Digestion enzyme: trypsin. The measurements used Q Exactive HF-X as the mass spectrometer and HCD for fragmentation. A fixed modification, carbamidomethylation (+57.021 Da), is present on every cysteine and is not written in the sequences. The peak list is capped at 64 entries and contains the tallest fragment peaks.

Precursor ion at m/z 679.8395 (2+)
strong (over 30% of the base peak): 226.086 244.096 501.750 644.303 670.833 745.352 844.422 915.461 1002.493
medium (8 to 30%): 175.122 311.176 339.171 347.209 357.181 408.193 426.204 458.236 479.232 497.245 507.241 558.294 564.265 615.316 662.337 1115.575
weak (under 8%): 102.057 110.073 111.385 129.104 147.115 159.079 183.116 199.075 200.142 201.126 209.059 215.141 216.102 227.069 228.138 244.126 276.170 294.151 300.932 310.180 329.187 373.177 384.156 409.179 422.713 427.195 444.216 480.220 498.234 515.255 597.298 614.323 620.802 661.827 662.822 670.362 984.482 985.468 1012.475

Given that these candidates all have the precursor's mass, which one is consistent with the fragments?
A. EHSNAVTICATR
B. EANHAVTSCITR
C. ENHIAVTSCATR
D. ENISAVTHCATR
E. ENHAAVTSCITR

Candidate D.

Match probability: 0.99
Fragment ions: 175.122 y1, 276.170 y2, 347.209 y3, 507.241 y4, 644.303 y5, 745.352 y6, 373.177 y6^2, 844.422 y7, 422.713 y7^2, 915.461 y8, 458.236 y8^2, 1002.493 y9, 501.750 y9^2, 1115.575 y10, 558.294 y10^2, 615.316 y11^2, 244.096 b2, 357.181 b3, 444.216 b4, 515.255 b5, 614.323 b6, 1012.475 b9, 984.482 y9-H2O, 985.468 y9-NH3, 226.086 b2-H2O, 227.069 b2-NH3, 339.171 b3-H2O, 426.204 b4-H2O, 497.245 b5-H2O, 597.298 b6-NH3, 102.057 a1, 216.102 a2, 329.187 a3, 670.833 precursor-H2O^2, 159.079 internal SA, 183.116 internal IS-H2O, 200.142 internal NI-CO, 201.126 internal IS, 228.138 internal NI, 110.073 immonium H